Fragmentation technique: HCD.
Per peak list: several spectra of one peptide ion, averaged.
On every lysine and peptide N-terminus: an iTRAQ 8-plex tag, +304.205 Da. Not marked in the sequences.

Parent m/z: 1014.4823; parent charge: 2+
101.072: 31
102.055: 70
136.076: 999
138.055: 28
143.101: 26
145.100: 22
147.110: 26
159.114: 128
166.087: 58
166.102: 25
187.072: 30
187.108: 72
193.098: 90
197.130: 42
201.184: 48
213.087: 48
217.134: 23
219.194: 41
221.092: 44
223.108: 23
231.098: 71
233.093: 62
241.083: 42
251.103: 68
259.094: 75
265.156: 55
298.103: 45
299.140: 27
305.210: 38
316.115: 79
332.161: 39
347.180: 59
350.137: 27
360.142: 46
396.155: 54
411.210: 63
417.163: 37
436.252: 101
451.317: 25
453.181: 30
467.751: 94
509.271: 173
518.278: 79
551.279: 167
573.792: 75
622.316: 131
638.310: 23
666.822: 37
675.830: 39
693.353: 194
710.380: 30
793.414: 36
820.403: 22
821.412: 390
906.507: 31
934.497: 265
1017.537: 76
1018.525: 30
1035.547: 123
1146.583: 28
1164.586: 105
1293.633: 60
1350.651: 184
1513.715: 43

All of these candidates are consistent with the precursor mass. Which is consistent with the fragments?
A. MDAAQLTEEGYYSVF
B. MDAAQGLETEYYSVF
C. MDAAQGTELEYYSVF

A

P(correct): 0.99
Peak identities:
m/z 136.076: immonium Y
m/z 821.412: b(5)
m/z 934.497: b(6)
m/z 693.353: b(4)
m/z 1350.651: b(10)
m/z 551.279: b(2)
m/z 622.316: b(3)
m/z 159.114: int(SV-CO)
m/z 1035.547: b(7)
m/z 1164.586: b(8)
m/z 436.252: b(1)
m/z 193.098: int(GY-CO)
m/z 316.115: int(EEG)
m/z 1017.537: b(7)-H2O
m/z 259.094: int(EE)
m/z 187.108: int(SV)
m/z 231.098: int(TE)
m/z 102.055: immonium E
m/z 251.103: int(YS)
m/z 233.093: int(YS-H2O)
m/z 1293.633: b(9)
m/z 166.087: y(1)
m/z 265.156: y(2)
m/z 213.087: int(TE-H2O)
m/z 360.142: int(TEE)
m/z 298.103: int(EEG-H2O)
m/z 221.092: int(GY)
m/z 1513.715: b(11)
m/z 241.083: int(EE-H2O)
m/z 305.210: whole tag
m/z 417.163: int(TEEG)
m/z 793.414: a(5)
m/z 906.507: a(6)
m/z 101.072: immonium Q
m/z 1018.525: b(7)-NH3
m/z 187.072: int(DA)
m/z 1146.583: b(8)-H2O
m/z 350.137: int(EGY)
m/z 223.108: int(YS-CO)